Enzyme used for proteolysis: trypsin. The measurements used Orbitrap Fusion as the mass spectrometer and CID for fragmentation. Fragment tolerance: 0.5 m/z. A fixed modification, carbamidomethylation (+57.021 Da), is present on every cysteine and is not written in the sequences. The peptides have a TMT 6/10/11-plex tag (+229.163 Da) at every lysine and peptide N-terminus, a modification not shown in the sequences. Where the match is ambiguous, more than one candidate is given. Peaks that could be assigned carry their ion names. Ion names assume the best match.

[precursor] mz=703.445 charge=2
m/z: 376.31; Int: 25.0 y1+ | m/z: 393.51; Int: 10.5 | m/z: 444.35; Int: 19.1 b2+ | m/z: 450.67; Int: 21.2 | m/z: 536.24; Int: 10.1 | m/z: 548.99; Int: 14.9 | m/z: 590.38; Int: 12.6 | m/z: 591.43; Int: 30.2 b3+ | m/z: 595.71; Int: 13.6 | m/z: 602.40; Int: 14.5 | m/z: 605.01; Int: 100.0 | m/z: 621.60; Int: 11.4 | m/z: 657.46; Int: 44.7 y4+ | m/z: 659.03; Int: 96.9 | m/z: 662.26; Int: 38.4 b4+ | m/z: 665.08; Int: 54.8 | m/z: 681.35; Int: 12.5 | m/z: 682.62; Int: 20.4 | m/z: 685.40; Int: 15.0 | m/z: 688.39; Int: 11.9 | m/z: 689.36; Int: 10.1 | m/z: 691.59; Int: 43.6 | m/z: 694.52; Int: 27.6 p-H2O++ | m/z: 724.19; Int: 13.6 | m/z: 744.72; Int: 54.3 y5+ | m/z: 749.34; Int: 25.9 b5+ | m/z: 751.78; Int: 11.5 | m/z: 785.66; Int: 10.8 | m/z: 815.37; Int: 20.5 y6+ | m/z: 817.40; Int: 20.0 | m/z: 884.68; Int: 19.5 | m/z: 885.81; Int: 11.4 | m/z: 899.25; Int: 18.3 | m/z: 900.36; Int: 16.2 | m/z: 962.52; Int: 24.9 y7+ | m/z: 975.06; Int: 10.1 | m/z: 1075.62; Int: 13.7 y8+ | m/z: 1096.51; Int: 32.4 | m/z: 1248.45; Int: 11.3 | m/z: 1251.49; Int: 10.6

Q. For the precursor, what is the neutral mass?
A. 1404.875 Da, obtained as 2 × (m/z − 1.00728).

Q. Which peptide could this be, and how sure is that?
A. TLFASPLAK (confidence 0.99)

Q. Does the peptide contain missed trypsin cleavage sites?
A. Zero missed sites.